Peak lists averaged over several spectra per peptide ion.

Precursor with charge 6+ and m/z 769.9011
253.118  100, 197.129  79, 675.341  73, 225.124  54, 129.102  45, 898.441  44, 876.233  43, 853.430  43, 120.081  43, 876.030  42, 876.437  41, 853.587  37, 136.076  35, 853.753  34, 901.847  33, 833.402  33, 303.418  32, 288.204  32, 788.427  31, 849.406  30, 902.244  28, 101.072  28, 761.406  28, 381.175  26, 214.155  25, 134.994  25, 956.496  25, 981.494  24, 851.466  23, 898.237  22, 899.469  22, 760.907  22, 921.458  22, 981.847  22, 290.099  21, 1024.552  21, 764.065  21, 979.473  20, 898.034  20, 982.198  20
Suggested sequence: LQHYYQFQVVIKPSPDNIQELYLGSLKELGM[Oxidation]DPTIHDIR - 60%; else anything else - 40%
Fragment ions:
| m/z | ion |
|---|---|
| 101.072 | imm(Q) |
| 120.081 | imm(F) |
| 136.076 | imm(Y) |
| 214.155 | a2 |
| 225.124 | b2-NH3 |
| 288.204 | y2 |
| 833.402 | b6 |
| 851.466 | y7 |
| 899.469 | y16++ |

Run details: The sample comes from Escherichia coli. Ion dissociation was performed by HCD.